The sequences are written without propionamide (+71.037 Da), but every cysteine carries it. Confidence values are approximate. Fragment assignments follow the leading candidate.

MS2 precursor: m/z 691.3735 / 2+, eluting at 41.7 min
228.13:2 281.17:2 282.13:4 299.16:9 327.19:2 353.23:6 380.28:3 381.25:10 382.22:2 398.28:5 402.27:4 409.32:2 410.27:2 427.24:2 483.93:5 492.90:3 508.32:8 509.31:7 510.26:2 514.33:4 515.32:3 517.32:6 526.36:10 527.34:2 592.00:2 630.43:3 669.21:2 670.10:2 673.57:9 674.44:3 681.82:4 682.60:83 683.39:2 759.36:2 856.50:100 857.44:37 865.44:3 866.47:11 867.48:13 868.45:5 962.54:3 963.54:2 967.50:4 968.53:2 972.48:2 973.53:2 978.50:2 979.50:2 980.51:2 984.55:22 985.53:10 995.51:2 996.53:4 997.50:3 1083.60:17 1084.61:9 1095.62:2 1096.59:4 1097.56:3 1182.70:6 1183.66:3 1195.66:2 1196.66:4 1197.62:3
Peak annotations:
* 402.27 = y_3
* 517.32 = y_4
* 630.43 = y_5
* 856.50 = y_7
* 984.55 = y_8
* 492.90 = y_8++
* 1083.60 = y_9
* 1182.70 = y_10
* 592.00 = y_10++
* 299.16 = b_3
* 398.28 = b_4
* 526.36 = b_5
* 865.44 = b_8
* 967.50 = y_8-NH3
* 281.17 = b_3-H2O
* 282.13 = b_3-NH3
* 381.25 = b_4-NH3
* 508.32 = b_5-H2O
* 962.54 = b_9-H2O
* 682.60 = precursor-H2O++
* 382.22 = b_4-NH3 iso1
* 527.34 = b_5 iso1
* 857.44 = y_7 iso1
* 968.53 = y_8-NH3 iso1
* 985.53 = y_8 iso1
* 1084.61 = y_9 iso1
* 1183.66 = y_10 iso1
First choice: QAVVQPEIDNIR
Match probability: 99%
Not ruled out: none close
PTMs: none
Monoisotopic mass: 1380.7361 Da
Matched intensity: 74%
Cleavages seen: 7 of 11
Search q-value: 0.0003
Protein match: Glutamate synthase (aspB1, Q18C58)
Location: 190-201

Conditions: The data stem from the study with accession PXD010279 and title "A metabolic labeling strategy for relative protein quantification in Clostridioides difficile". Biological source: Clostridioides difficile 630. Sample conditions: strain: 630Δerm; material: cells; extract: cytosolic protein fraction; medium: brain heart infusion (BHI) complex medium; time: late exponential phase; internal standard: 15N-labelled cells grown on 15N-CDCM. Digestion: trypsin. MS/MS on LTQ Orbitrap Velos, fragmentation by CID. Expect fragment mass errors of up to 0.5 m/z.